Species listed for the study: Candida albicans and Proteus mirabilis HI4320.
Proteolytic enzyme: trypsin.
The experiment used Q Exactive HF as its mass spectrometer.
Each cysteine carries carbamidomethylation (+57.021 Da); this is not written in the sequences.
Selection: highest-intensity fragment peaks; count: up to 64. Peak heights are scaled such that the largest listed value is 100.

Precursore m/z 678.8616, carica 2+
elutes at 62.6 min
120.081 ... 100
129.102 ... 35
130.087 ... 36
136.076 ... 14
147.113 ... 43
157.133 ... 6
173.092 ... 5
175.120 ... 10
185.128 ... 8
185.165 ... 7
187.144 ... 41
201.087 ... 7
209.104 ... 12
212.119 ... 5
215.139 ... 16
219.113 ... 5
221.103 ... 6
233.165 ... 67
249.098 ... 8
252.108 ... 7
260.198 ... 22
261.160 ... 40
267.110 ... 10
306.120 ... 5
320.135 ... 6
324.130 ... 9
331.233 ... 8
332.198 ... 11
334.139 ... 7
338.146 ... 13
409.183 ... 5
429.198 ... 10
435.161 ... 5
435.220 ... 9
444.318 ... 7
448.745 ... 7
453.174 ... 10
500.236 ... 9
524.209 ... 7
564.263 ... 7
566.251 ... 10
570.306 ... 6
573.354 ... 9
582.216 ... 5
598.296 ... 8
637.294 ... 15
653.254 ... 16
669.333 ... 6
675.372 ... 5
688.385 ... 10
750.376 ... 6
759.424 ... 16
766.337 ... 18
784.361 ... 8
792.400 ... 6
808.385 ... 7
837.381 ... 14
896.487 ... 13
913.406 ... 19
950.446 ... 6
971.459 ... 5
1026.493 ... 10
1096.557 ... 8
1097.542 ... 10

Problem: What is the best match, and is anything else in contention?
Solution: FLAEHADELALK (confidence 99%)

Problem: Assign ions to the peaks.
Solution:
y1 147.113
y2 260.198
y3 331.233
y4 444.318
y5 573.354
y6 688.385
y7 759.424
y8 896.487
y8^2 448.745
y10 1096.557
b2 261.160
b3 332.198
b5 598.296
b6 669.333
b7 784.361
b8 913.406
b9 1026.493
y1-H2O 129.102
y1-NH3 130.087
a2 233.165
a5 570.306
int. LA-CO 157.133
int. AE-CO 173.092
int. LA 185.128
int. AE 201.087
int. HA 209.104
int. EH-H2O 249.098
int. EH 267.110
int. AEH-H2O 320.135
int. HAD 324.130
int. AEH 338.146
int. AEHA 409.183
int. ADEL 429.198
int. EHAD 453.174
F immonium 120.081

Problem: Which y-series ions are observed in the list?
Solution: y1, y2, y3, y4, y5, y6, y7, y8 and y10.

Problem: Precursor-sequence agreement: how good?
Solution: theoretical_mz=678.8615; error=+0.1 ppm.

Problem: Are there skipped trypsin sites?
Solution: None.

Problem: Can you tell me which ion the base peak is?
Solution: Assignment for m/z 120.081: F immonium, i.e. the immonium ion of phenylalanine.